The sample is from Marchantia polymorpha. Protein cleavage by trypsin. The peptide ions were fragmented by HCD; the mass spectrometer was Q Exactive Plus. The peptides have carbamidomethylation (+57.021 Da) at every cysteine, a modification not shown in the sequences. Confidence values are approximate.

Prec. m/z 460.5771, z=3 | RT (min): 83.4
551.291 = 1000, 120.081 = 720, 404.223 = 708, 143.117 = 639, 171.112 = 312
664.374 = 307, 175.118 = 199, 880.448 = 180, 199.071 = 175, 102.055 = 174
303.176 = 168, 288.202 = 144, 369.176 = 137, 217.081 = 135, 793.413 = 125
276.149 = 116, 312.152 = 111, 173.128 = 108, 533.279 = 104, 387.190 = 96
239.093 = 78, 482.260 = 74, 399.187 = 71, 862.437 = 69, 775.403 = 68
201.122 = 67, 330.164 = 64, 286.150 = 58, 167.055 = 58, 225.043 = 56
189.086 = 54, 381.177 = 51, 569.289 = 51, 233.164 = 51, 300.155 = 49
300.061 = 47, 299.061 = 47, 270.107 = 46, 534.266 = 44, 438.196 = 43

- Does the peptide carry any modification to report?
  Negative.

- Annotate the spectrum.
  551.291 = y4, 120.081 = imm. F, 404.223 = y3, 143.117 = a2, 171.112 = b2, 664.374 = y5, 175.118 = y1, 880.448 = y7, 199.071 = internal ES-H2O, 102.055 = imm. E, 303.176 = y2, 369.176 = b4-H2O, 217.081 = internal ES, 793.413 = y6, 276.149 = y4++, 312.152 = internal ESL-H2O, 173.128 = internal SL-CO, 533.279 = y4-H2O, 482.260 = b5-H2O, 862.437 = y7-H2O, 775.403 = y6-H2O, 201.122 = internal SL, 330.164 = internal ESL, 286.150 = y2-NH3, 189.086 = internal ES-CO, 569.289 = b6-H2O, 300.155 = b3, 534.266 = y4-NH3

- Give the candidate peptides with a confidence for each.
  AVESLSELFTQR 0.99

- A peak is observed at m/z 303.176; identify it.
  You are looking at y2 at m/z 303.176, which corresponds to the last 2 residues (QR), charge 1+.

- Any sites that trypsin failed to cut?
  No.